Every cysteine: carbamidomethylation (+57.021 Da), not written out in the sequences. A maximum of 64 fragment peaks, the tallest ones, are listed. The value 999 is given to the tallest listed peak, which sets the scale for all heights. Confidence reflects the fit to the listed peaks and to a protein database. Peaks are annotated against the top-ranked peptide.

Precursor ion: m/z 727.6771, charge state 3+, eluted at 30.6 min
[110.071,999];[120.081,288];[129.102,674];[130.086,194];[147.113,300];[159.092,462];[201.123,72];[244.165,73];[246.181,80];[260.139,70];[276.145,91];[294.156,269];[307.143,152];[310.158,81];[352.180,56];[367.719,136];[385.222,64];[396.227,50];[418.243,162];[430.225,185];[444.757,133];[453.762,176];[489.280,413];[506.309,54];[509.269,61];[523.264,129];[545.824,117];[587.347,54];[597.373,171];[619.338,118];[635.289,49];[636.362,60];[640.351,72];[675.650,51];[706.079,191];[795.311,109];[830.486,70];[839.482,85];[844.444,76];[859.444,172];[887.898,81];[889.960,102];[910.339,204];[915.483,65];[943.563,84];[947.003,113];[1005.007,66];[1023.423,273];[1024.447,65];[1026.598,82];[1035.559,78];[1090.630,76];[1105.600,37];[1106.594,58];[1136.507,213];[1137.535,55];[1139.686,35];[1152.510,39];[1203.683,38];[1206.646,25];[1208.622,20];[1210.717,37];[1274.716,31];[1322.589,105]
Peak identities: 147.113 y1 +K, 307.143 y2 +C, 795.311 y6, 910.339 y7 +D, 1023.423 y8 +L, 1136.507 y9 +L, 1322.589 y10 +W, 887.898 y14²⁺, 675.650 y16³⁺ +HI, 294.156 b3 +GVH, 506.309 b5 +IV, 859.444 b8 +SEH, 430.225 b8²⁺, 523.264 b9²⁺ +W, 130.086 y1-NH3, 276.145 b3-H2O, 129.102 a2, 110.071 imm H, 159.092 imm W
Sequences that fit:
  GVHIVSEHWLLDCAQECK: 0.99
Precursor error: -2.2 ppm; Share of listed intensity explained: 54%; Bonds covered: 11 of 17; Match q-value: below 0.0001; Protein: DNA topoisomerase 2-binding protein 1 (TOPBP1, Q92547); Measured neutral mass: 2180.009 Da; Order not fixed by the main ion series: G1-V2, S6-H8, C13-E16

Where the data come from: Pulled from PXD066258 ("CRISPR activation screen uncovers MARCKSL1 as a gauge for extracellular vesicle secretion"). Species sampled: Homo sapiens. Peptides were generated by digestion with trypsin. Peptides were fragmented with HCD.